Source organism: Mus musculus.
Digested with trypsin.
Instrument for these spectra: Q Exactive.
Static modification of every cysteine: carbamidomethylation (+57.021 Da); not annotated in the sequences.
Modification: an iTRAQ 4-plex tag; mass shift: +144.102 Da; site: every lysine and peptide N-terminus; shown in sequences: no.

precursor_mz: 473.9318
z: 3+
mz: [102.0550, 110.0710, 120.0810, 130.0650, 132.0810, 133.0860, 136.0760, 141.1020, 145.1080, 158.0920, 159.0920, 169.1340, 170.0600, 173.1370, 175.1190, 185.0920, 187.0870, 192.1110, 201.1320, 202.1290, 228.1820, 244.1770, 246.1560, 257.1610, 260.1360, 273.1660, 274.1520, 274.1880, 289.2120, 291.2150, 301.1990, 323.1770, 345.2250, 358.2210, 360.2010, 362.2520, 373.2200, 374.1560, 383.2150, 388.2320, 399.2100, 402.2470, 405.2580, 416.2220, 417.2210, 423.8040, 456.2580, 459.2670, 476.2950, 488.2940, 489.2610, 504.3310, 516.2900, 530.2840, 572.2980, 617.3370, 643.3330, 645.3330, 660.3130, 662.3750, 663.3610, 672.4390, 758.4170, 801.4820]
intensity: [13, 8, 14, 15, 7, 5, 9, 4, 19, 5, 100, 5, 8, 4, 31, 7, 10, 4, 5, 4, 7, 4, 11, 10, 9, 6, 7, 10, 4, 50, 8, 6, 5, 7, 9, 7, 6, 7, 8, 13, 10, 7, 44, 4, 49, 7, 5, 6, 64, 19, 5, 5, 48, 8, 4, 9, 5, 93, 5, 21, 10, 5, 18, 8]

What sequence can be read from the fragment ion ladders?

The precursor appears at m/z 473.9318 with charge 3+; its neutral mass is 1418.774 Da.

y ions, from the C-terminus, starting at water plus a proton (19.018):
y1 291.2150: +272.1972 = K(+144.10)
y2 405.2580: +114.0430 = N
y3 476.2950: +71.0370 = A
y4 662.3750: +186.0800 = W
MH+ - last y ion: 757.41 = an unread stretch

In the b series, reading runs from the N-terminus and begins at a proton (1.007):
b1 202.1290: +201.1217 = G with the terminal +144.10
b2 273.1660: +71.0370 = A
b3 360.2010: +87.0350 = S
b4 417.2210: +57.0200 = G
b5 516.2900: +99.0690 = V
b6 645.3330: +129.0430 = E
b7 758.4170: +113.0840 = L/I

Peptide: GASGVELWANK | calculated mass: 1418.776 Da. The steps do not tell L from I, so the letters chosen there are not shown by the ladders.

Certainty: 99%
Ions assigned: imm(E) (102.0550), tag ion (145.1080), imm(W) (159.0920), b1 (202.1290), b2 (273.1660), y1-NH3 (274.1880), y1 (291.2150), y4-NH3 2+ (323.1770), b3 (360.2010), y9 3+ (383.2150), y5 2+ (388.2320), b4-H2O (399.2100), y2 (405.2580), b4 (417.2210), y3-NH3 (459.2670), y3 (476.2950), a5 (488.2940), b5 (516.2900), a6 (617.3370), b6 (645.3330), y4 (662.3750), b7 (758.4170)